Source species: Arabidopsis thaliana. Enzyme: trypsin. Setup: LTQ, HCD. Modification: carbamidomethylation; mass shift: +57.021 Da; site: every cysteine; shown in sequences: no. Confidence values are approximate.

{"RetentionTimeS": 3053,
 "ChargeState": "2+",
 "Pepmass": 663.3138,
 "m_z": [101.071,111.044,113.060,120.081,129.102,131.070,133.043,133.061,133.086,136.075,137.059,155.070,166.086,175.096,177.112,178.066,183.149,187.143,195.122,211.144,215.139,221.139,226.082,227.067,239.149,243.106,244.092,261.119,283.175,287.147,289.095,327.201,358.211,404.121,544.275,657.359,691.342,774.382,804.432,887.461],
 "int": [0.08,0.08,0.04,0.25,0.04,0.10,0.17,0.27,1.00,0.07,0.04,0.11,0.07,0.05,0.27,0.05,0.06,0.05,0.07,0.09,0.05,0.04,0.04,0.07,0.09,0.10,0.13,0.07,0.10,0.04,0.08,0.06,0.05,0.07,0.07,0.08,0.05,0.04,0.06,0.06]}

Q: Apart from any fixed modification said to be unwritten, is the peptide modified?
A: No, there is none to report.

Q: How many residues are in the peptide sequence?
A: 11 residues.

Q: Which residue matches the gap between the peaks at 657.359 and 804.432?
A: Spacing 147.073 -> phenylalanine (F), residue mass 147.068.

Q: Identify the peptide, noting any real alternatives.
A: {"IPLFGEFTCQN": 0.99}

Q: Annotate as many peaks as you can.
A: 101.071 Imm-Q; 120.081 Imm-F; 133.043 Imm-C(cam); 133.061 y1; 183.149 a2; 211.144 b2; 243.106 y2-H2O; 244.092 y2-NH3; 261.119 y2; 358.211 int(PLF); 404.121 y3-NH3; 544.275 int(PLFGE); 657.359 b6; 691.342 int(PLFGEF); 804.432 b7; 887.461 b8-H2O

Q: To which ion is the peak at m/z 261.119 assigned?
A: m/z 261.119 is labelled y2, which refers to the last 2 residues (QN), charge 1+.

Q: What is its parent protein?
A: (thale cress) hypothetical protein (At1g52510, A0A178W824), residues 248 to 258; it is shared, with other genes numbering 2.